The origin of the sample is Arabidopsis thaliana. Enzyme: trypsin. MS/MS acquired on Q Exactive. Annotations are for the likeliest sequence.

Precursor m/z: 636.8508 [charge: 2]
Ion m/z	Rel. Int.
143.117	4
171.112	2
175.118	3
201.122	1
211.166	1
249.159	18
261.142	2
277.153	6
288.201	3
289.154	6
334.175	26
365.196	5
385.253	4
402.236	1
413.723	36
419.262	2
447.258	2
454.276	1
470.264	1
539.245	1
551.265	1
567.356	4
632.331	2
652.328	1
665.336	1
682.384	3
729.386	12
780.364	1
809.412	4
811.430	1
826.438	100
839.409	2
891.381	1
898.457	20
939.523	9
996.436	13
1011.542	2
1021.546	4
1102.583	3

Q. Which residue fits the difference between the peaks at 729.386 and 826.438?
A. A gap of 97.052 fits proline (P), residue mass 97.053.

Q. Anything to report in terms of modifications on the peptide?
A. Negative.

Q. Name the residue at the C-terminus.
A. It is arginine (R).

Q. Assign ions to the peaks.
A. 175.118 = y(1) +R, 288.201 = y(2) +I, 632.331 = y(5) +QSE, 729.386 = y(6) +P, 365.196 = y(6)^2+, 826.438 = y(7) +P, 413.723 = y(7)^2+, 939.523 = y(8) +L, 470.264 = y(8)^2+, 1102.583 = y(9) +Y, 171.112 = b(2) +GL, 334.175 = b(3) +Y, 447.258 = b(4) +L, 809.412 = y(7)-17, 143.117 = a(2), 419.262 = a(4), 249.159 = internal LY-28, 277.153 = internal LY, 539.245 = internal PPQSE, 652.328 = internal PPQSEI

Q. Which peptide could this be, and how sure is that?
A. GLYLPPQSEIR
How sure: 99%

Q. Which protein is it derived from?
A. Nucleolar protein (At1g63810, Q0WVM5), residues 304 to 314 (other genes whose proteins hold it: 4).

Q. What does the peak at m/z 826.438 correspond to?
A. The ion y(7) accounts for m/z 826.438: the last 7 residues (PPQSEIR), charge 1+.

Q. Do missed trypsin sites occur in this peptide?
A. No missed sites.

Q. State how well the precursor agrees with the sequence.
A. That is an error of -0.3 ppm, since the calculated m/z is 636.8510.